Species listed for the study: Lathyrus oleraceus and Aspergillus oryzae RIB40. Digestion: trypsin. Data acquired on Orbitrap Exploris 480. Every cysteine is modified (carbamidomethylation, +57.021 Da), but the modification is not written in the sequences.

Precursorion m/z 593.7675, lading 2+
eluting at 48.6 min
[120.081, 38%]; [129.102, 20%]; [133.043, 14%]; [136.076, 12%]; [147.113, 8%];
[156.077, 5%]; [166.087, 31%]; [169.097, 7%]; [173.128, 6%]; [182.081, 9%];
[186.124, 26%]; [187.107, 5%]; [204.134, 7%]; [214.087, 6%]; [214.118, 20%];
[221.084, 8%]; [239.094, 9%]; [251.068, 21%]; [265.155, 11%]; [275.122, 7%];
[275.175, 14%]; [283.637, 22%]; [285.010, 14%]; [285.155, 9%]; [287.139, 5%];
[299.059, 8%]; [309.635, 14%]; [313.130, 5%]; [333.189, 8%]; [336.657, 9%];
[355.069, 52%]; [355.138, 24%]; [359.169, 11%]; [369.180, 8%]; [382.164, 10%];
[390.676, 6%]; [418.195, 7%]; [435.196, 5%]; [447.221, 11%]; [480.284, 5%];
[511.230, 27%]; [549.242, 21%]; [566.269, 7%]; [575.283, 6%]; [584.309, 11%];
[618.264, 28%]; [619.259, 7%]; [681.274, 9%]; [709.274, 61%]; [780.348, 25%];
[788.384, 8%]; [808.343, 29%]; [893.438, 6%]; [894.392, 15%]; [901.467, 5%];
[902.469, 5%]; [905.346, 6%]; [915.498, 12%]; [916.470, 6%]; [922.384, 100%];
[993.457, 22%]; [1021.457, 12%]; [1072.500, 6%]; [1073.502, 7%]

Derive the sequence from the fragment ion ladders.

The neutral mass is 1185.520 Da for the 2+ precursor at m/z 593.7675.

With a proton (1.007) as the starting point, the b ladder from the N-terminus reads:
b? 435.196: +434.189 = an unread stretch
b? 549.242: +114.046 = N
b? 709.274: +160.032 = C(+57.02)
b? 808.343: +99.069 = V
b? 922.384: +114.041 = N
b? 1021.457: +99.073 = V
Interval from the last b ion to the full peptide (MH+ less H2O): 147.06 = F

Result: [434.189]NCVNVF, incomplete where a mass is shown.

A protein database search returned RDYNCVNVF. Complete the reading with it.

RDY accounts for the 434.189 gap (calc. 434.191).
Peptide mass: 1185.524 Da (calculated).

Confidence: near certain
Ion assignments:
120.081  Imm-F
133.043  Imm-C(cam)
136.076  Imm-Y
166.087  y1
186.124  internal-VN-28
214.118  internal-VN
265.155  y2
275.122  b4^2
355.138  b5^2
435.196  b3
511.230  b8^2
549.242  b4
681.274  a5
709.274  b5
780.348  a6
808.343  b6
894.392  a7
922.384  b7
993.457  a8
1021.457  b8